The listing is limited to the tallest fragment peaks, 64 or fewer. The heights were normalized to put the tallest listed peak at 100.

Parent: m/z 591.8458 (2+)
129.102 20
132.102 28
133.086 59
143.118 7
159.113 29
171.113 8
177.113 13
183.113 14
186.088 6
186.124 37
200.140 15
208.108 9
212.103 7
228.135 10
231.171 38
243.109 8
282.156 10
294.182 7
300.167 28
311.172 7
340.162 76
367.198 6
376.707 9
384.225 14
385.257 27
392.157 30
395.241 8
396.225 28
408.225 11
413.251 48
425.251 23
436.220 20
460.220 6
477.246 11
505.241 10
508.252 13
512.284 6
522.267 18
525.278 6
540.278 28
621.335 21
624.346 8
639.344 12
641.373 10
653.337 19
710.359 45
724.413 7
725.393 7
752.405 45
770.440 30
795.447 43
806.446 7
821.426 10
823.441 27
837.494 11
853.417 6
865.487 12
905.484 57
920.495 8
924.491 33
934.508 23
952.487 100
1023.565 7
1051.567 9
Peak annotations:
m/z 132.102: y_1
m/z 231.171: y_2
m/z 770.440: y_8
m/z 186.124: b_2
m/z 300.167: b_3
m/z 413.251: b_4
m/z 624.346: b_7
m/z 752.405: b_8
m/z 376.707: b_8^2
m/z 865.487: b_9
m/z 282.156: b_3-H2O
m/z 395.241: b_4-H2O
m/z 396.225: b_4-NH3
m/z 934.508: b_10-H2O
m/z 385.257: a_4
m/z 724.413: a_8
m/z 837.494: a_9
m/z 212.103: PGG internal
m/z 243.109: GGQ internal
m/z 340.162: PGGQ internal
m/z 540.278: PGGQIS internal
Call: GKNIPGGQISVL [99%]
Modified residues: none
Molecular formula: C52H91N15O16
Share of listed intensity explained: 39%
Bond coverage: 8 of 11
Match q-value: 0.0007
Organism: Caenorhabditis elegans
Measured neutral mass: 1181.677 Da
Residues the ladder does not order: G1-K2, P5-G7

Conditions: The biological material was derived from Caenorhabditis elegans. Experimental condition: strain: syp-4::ha(ie29); gfp::cosa-1(meIs8); genotype: HA-tagged SYP-4, GFP-tagged COSA-1; material: meiotic nuclei from germline; time: young adult (48 hours after L1); medium: peptone-enriched nematode growth medium with E. coli OP50; treatment: bait: anti-HA antibody (SYP-4::HA); extract: anti-HA immunoprecipitation, in-gel digestion. Protease: chymotrypsin.